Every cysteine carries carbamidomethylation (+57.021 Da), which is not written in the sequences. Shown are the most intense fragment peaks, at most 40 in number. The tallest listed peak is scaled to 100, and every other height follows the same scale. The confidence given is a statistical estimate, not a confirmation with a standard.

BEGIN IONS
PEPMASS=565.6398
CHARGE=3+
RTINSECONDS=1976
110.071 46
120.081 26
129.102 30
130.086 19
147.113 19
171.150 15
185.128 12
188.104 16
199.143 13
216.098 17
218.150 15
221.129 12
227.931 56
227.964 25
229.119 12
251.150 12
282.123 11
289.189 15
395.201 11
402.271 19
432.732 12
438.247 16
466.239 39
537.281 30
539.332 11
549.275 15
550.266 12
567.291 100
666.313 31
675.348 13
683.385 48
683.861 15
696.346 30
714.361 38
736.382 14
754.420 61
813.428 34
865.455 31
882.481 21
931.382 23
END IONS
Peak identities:
147.113	y(1)
218.150	y(2)
289.189	y(3)
402.271	y(4)
539.332	y(5)
683.385	y(7)
754.420	y(8)
882.481	y(9)
683.861	y(13)++
216.098	b(2)
466.239	b(4)
567.291	b(5)
714.361	b(6)
813.428	b(7)
129.102	y(1)-H2O
130.086	y(1)-NH3
865.455	y(9)-NH3
675.348	y(13)-NH3++
549.275	b(5)-H2O
550.266	b(5)-NH3
696.346	b(6)-H2O
188.104	a(2)
438.247	a(4)
185.128	int(LA)
251.150	int(IH)
282.123	int(GSH)
395.201	int(GSHL)
110.071	imm. H
120.081	imm. F
Call: NTIHTFVQAGSHLAAK
Conf.: very high, 99%
Calculated monoisotopic mass: 1693.8900 Da
Error: +4.5 ppm
Matched intensity: 76%
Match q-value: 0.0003
Measured neutral mass: 1693.898 Da

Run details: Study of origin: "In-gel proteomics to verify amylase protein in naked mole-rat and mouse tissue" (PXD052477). Species listed for the study: Mus musculus and Heterocephalus glaber. Sample details: extract: in-gel tryptic digest. The peptides come from proteins digested with trypsin. Note that the data were acquired on Orbitrap Exploris 480 with HCD fragmentation.